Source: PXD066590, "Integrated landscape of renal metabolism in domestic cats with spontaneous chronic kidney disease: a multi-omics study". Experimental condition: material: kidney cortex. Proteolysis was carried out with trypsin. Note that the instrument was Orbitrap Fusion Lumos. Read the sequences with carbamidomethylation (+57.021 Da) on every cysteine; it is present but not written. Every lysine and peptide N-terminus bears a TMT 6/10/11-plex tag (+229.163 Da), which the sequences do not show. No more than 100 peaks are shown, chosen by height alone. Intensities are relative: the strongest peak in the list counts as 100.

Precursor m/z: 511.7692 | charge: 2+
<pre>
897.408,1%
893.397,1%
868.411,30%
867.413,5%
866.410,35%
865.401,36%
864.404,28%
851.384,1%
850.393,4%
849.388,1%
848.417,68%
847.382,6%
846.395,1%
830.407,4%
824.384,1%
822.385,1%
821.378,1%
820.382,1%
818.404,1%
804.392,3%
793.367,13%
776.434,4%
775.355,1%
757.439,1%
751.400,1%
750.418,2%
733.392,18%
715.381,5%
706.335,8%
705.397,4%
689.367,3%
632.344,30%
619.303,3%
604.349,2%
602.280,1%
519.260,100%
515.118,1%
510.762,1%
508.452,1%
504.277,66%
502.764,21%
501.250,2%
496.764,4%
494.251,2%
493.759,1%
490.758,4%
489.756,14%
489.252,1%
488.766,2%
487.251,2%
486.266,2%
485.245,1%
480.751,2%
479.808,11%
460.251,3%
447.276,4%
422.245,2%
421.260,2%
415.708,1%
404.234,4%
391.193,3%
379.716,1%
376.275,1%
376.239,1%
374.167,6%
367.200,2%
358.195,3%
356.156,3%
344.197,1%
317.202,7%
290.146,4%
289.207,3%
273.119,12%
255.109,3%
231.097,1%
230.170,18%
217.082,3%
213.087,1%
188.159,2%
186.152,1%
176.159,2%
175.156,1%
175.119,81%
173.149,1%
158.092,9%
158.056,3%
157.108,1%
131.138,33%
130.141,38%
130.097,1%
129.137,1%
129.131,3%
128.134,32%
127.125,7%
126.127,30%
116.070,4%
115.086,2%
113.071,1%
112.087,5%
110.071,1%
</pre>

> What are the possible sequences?
1. SSDLTDR	0.99

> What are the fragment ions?
- imm R-NH3, 112.087
- reporter, 126.127
- reporter, 127.125
- reporter, 128.134
- reporter, 129.131
- reporter, 129.137
- reporter, 130.141
- reporter, 131.138
- y1-H2O, 157.108
- y1-NH3, 158.092
- y1, 175.119
- int. TD, 217.082
- tag ion, 230.170
- y2-NH3, 273.119
- a1, 289.207
- y2, 290.146
- b1, 317.202
- y3-NH3, 374.167
- a2, 376.239
- y3, 391.193
- b2, 404.234
- y4-H2O, 486.266
- y4-NH3, 487.251
- b3-H2O, 501.250
- p-H2O^2, 502.764
- y4, 504.277
- b3, 519.260
- y5-NH3, 602.280
- a4, 604.349
- y5, 619.303
- b4, 632.344
- a5, 705.397
- y6, 706.335
- b5-H2O, 715.381
- b5, 733.392
- b6-H2O, 830.407
- b6, 848.417

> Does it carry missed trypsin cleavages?
Missed sites: 0.

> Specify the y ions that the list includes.
y1, y2, y3, y4, y5 and y6.

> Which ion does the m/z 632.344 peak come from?
mz=632.344; ion=b4; description=the first 4 residues (SSDL), charge 1+

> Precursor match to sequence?
Calc. m/z 511.7694, error -0.4 ppm.